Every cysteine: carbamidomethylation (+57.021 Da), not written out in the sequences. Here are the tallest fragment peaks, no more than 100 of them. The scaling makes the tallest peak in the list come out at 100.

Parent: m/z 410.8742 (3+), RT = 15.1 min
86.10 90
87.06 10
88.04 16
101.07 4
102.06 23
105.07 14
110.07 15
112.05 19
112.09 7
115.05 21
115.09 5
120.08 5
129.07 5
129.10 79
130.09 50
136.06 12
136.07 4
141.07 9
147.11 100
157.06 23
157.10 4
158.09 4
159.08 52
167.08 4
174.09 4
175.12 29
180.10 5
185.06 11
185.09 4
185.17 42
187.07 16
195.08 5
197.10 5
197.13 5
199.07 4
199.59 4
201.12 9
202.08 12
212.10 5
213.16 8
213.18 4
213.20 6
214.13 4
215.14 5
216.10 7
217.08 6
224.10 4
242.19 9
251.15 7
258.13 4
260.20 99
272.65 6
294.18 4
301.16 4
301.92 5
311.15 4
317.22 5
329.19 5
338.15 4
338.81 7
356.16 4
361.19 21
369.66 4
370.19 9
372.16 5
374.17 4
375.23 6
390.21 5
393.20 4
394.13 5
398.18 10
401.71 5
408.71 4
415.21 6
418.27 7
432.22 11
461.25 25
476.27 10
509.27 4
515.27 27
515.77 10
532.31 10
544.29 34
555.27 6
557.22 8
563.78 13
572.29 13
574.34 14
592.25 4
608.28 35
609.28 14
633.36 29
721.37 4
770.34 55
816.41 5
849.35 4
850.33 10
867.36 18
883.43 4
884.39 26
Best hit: SNGRPNETDIK
ID confidence: 0.99
PTMs: none | Formula: C49H83N17O20 | Calculated monoisotopic mass: 1229.6000 Da | Intensity explained: 44% | Bonds covered: 7 of 10 | Species: Homo sapiens | Residues the ladder does not order: G3-R4, P5-E7
Peaks accounted for:
y1	147.11
y2	260.20
imm. L/I	86.10
y1-H2O	129.10
y1-NH3	130.09
y9(2+)	515.27
imm. E	102.06
imm. D	88.04
b6-NH3	609.28
y10(2+)	572.29
y10-NH3(2+)	563.78
b2	202.08
b2-NH3	185.06
y4	476.27
imm. N	87.06
b4-NH3	398.18
y2-H2O	242.19
internal PNETD	557.22
imm. R-NH3	112.09
b4	415.21
y3	375.23
y7	816.41
a2	174.09
b7-NH3(2+)	369.66
y7(2+)	408.71
b4-NH3(2+)	199.59
Looks chimeric with: VIM(ox)ATNR, charge 2, m/z 410.72; its peaks: y1 175.12, b2 213.16, y3 390.21, y4 461.25, y5 608.28, y6 721.37

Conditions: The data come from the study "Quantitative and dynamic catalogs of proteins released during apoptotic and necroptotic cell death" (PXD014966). Derived from Homo sapiens. Enzymatic digestion was performed using trypsin. For these spectra the fragmentation method was HCD.